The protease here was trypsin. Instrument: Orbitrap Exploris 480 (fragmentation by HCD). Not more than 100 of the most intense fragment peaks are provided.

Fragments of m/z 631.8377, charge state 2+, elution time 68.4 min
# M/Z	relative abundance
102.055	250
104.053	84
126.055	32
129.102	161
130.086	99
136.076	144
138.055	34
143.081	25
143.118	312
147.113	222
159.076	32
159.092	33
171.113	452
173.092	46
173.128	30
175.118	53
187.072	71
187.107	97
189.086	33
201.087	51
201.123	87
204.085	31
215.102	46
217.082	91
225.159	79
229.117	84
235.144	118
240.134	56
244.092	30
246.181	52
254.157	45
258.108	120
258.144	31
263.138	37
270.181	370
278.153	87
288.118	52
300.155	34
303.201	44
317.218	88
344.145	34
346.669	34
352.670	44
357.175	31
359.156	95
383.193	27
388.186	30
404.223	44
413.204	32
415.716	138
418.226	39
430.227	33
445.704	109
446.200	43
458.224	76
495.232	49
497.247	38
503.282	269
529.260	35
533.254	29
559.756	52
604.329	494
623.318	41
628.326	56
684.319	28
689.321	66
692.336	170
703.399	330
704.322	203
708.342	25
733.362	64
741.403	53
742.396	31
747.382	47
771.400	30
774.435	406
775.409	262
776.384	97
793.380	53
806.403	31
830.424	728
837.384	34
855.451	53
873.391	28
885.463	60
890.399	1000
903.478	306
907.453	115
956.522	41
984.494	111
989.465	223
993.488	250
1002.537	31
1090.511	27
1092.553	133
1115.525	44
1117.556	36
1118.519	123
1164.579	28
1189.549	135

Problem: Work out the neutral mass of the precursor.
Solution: 1261.661 Da, obtained as 2 × (m/z − 1.00728).

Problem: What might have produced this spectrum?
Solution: AVVYPTVDDGVK
Probability correct: 99%

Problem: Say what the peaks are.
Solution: 830.424 y8, 171.113 b2, 270.181 b3, 143.118 a2, 993.488 y9, 147.113 y1, 129.102 y1-H2O, 136.076 Y immonium, 415.716 y8 2+, 1092.553 y10, 130.086 y1-NH3, 246.181 y2, 303.201 y3, 623.318 precursor-NH3 2+, 418.226 y4, 497.247 y9 2+, 413.204 internal PTVD, 533.254 y5
Looks chimeric with: RPSYEAADVEAVTGEAVK (3+, m/z 631.32): 317.218 y3, 503.282 y5, 604.329 y6, 703.399 y7, 774.435 y8, 890.399 b8, 903.478 y9, 989.465 b9, 1189.549 b11